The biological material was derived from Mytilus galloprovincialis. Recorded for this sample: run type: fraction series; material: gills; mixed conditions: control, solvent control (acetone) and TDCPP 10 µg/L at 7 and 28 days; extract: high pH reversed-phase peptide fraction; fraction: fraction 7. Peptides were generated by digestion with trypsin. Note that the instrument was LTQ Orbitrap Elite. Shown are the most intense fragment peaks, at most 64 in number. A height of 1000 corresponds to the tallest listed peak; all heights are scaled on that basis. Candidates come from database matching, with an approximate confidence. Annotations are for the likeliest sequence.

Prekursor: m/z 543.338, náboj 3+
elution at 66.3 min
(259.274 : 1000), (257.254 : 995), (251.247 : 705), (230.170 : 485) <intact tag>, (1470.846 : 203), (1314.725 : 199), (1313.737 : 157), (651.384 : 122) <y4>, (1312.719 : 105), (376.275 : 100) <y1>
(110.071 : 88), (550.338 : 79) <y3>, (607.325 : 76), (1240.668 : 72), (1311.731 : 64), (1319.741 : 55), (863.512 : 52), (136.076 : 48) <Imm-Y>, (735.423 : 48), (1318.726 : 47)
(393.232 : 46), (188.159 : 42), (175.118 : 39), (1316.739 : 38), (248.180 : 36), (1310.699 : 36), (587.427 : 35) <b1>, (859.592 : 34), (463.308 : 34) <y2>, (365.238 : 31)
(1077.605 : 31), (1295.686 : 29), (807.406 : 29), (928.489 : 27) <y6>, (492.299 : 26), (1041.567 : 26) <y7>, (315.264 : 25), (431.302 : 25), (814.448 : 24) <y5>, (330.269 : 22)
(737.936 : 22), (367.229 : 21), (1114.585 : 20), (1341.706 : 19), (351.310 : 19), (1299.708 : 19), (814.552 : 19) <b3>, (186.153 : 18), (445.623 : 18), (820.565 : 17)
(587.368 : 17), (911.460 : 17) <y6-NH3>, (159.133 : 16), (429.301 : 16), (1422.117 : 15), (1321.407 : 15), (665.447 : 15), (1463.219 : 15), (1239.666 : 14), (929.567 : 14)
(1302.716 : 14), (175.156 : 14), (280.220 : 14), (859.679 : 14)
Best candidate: [+229.1629]-K[+229.1629]INYTSSK[+229.1629]
Chance of being right: 0.90
Other candidates: nothing close
Molecular formula: C65[13C]12H129N14[15N]3O20; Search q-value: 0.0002; Precursor neutral mass: 1626.992 Da; Residues whose order the peaks leave open: none